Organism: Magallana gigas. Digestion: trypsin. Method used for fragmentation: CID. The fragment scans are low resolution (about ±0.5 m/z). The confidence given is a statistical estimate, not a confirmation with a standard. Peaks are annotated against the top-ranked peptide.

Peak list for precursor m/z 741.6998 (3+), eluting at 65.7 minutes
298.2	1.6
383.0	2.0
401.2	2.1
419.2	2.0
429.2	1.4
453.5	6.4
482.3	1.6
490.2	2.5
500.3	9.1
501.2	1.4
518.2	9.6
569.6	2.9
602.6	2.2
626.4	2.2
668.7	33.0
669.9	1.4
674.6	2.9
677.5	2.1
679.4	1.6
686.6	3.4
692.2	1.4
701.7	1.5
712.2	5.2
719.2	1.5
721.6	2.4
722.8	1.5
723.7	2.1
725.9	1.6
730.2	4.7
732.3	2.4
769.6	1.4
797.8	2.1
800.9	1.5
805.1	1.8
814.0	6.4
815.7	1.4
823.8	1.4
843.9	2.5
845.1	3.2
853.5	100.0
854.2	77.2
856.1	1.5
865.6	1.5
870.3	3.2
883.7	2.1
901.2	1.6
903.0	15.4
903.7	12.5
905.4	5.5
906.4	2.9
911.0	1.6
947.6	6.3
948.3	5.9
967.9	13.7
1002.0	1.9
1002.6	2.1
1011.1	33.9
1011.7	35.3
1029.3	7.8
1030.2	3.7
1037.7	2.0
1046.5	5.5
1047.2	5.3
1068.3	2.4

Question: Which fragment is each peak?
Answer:
mz,ion
500.3,b5-H2O
501.2,b5-H2O+i
518.2,b5
668.7,y11²⁺
853.5,y15²⁺
870.3,b9-H2O
903.0,y16²⁺
967.9,y17²⁺
1011.1,y18²⁺
1046.5,y19²⁺

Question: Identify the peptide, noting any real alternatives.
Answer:
1) MASEVPADSLGDEWKGYVLR, very strong